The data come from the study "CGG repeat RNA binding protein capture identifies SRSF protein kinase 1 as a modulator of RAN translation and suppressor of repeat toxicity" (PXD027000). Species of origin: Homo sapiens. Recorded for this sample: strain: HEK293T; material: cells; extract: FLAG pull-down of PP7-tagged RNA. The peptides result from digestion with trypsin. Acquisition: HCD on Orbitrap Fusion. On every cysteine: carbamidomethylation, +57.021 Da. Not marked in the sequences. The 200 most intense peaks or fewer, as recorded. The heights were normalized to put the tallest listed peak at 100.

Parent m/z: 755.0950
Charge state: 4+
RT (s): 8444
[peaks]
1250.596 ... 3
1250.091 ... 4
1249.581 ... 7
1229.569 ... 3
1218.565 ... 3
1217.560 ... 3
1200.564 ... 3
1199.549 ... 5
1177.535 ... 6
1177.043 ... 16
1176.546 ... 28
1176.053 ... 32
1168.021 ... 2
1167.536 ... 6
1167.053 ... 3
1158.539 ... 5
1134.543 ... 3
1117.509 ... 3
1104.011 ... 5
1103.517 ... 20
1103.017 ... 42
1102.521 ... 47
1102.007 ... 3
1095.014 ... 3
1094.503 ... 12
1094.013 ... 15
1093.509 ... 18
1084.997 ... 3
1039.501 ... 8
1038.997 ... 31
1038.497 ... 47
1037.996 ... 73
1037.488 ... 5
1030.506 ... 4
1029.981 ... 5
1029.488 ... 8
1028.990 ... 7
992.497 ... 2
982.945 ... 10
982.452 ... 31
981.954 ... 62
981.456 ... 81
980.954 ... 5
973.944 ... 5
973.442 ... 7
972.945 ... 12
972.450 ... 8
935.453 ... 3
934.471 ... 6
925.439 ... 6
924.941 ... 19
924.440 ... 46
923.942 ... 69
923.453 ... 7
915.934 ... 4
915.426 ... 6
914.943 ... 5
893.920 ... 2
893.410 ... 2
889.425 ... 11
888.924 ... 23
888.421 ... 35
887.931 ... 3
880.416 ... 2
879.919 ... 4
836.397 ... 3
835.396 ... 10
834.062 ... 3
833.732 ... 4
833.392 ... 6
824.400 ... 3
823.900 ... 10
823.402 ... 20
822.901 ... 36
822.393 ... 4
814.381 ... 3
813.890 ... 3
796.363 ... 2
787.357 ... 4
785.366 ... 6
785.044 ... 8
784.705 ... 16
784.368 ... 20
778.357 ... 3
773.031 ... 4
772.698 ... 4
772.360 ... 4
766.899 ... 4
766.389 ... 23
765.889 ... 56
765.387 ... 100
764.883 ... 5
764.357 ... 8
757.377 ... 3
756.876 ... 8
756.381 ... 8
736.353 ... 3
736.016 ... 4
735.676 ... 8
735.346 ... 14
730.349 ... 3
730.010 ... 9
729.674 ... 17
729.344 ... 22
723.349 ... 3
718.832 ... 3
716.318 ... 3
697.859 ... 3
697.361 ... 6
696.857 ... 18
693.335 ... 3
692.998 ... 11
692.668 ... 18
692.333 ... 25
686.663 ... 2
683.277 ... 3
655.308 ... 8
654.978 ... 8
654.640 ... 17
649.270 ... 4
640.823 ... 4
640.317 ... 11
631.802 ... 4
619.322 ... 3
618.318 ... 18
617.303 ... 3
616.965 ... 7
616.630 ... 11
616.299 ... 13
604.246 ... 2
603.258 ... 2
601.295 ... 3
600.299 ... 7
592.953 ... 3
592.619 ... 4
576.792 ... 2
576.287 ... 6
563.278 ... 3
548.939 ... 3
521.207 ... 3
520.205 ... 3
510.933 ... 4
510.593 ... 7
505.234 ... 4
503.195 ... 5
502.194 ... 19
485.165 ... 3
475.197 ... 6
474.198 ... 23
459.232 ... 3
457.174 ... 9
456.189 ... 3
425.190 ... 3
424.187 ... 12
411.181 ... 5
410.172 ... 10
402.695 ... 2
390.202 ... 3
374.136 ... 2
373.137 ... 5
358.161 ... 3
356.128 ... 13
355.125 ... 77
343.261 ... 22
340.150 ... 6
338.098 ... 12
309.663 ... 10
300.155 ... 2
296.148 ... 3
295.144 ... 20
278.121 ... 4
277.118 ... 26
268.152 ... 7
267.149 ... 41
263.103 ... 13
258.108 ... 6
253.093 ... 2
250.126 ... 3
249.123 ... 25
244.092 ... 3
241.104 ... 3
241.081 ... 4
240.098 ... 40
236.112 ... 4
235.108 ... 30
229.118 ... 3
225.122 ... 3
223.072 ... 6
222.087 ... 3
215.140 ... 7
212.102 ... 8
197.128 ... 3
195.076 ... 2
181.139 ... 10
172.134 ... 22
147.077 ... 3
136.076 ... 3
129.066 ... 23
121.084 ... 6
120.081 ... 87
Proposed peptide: EQDFFFELDAMDHLQSFIADCDR[Label:13C(6)]R[Label:13C(6)]
Estimated probability: 99%
Monoisotopic mass: 3016.3523 Da | Intensity explained: 84% | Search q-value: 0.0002 | Species: Homo sapiens | Precursor neutral mass: 3016.351 Da | Order not fixed by the main ion series: E1-Q2, S16-F17, A19-D20, C21-D22
Identified fragments: imm(F) at 120.081 | imm(F)+i at 121.084 | y2^2 at 172.134 | y1 at 181.139 | internal LD at 229.118 | internal SF at 235.108 | internal SF+i at 236.112 | b2-H2O at 240.098 | b2-NH3 at 241.081 | b2-H2O+i at 241.104 | internal QD at 244.092 | internal FE-CO at 249.123 | internal FE-CO+i at 250.126 | internal DH at 253.093 | b2 at 258.108 | internal DF at 263.103 | internal FF-CO at 267.149 | internal FF-CO+i at 268.152 | internal FE at 277.118 | internal FE+i at 278.121 | internal FF at 295.144 | internal FF+i at 296.148 | internal LDA at 300.155 | y4^2 at 309.663 | internal ELD-H2O at 340.150 | y2 at 343.261 | b3-H2O at 355.125 | b3-H2O+i at 356.128 | internal ELD at 358.161 | b3 at 373.137 | internal FEL at 390.202 | y6^2 at 402.695 | internal DFF at 410.172 | internal FFE at 424.187 | internal FFE+i at 425.190 | y7^2 at 459.232 | b4-H2O at 502.194 | b4-H2O+i at 503.195 | y12^3 at 510.593 | b4 at 520.205 | y13^3 at 548.939 | y9^2 at 576.287 | y9^2+i at 576.792 | y14^3 at 592.619 | y14^3+i at 592.953 | y4-NH3 at 601.295 | y15^3 at 616.299 | y15^3+i at 616.630 | y15^3+2i at 616.965 | y15^3+3i at 617.303 | y4 at 618.318 | y4+i at 619.322 | y10-NH3^2 at 631.802 | y10^2 at 640.317 | y10^2+i at 640.823 | b5-H2O at 649.270 | y16^3 at 654.640 | y16^3+i at 654.978 | y16^3+2i at 655.308 | y17^3 at 692.333 | y17^3+i at 692.668 | y17^3+2i at 692.998 | y17^3+3i at 693.335 | y11^2 at 696.857 | y11^2+i at 697.361 | y11^2+2i at 697.859 | y5-NH3 at 716.318 | y18^3 at 735.346 | y18^3+i at 735.676 | y18^3+2i at 736.016 | y18^3+3i at 736.353 | y12-NH3^2 at 756.876 | y12-NH3^2+i at 757.377 | y12^2 at 765.387 | y12^2+i at 765.889 | y12^2+2i at 766.389 | y19^3 at 784.368 | y19^3+i at 784.705 | y19^3+2i at 785.044 | y6-NH3 at 787.357 | y13-H2O^2 at 813.890 | y13-NH3^2 at 814.381 | y13^2 at 822.901 | y13^2+i at 823.402 | y13^2+2i at 823.900 | y13^2+3i at 824.400 | y20^3 at 833.392 | y20^3+i at 833.732 | y20^3+2i at 834.062 | y14-NH3^2 at 879.919 | y14-NH3^2+i at 880.416 | y14^2 at 888.421 | y14^2+i at 888.924 | y14^2+2i at 889.425 | y15-H2O^2 at 914.943 | y15-NH3^2 at 915.426 | y15-NH3^2+i at 915.934 | y15^2 at 923.942 | y15^2+i at 924.440 | y15^2+2i at 924.941 | y15^2+3i at 925.439 | y16-H2O^2 at 972.450 | y16-NH3^2 at 972.945 | y16-NH3^2+i at 973.442 | y16-NH3^2+2i at 973.944 | y16^2 at 981.456 | y16^2+i at 981.954 | y16^2+2i at 982.452 | y17-H2O^2 at 1028.990 | y17-H2O^2+i at 1029.488 | y17-H2O^2+2i at 1029.981 | y17^2 at 1037.996 | y17^2+i at 1038.497 | y17^2+2i at 1038.997 | y17^2+3i at 1039.501 | y18-H2O^2 at 1093.509 | y18-H2O^2+i at 1094.013 | y18^2 at 1102.521 | y18^2+i at 1103.017 | y18^2+2i at 1103.517 | y18^2+3i at 1104.011 | y9-NH3 at 1134.543 | y19-H2O^2 at 1167.053 | y19-NH3^2 at 1167.536 | y19^2 at 1176.053 | y19^2+i at 1176.546 | y19^2+2i at 1177.043 | y19^2+3i at 1177.535 | y20^2 at 1249.581 | y20^2+i at 1250.091 | y20^2+2i at 1250.596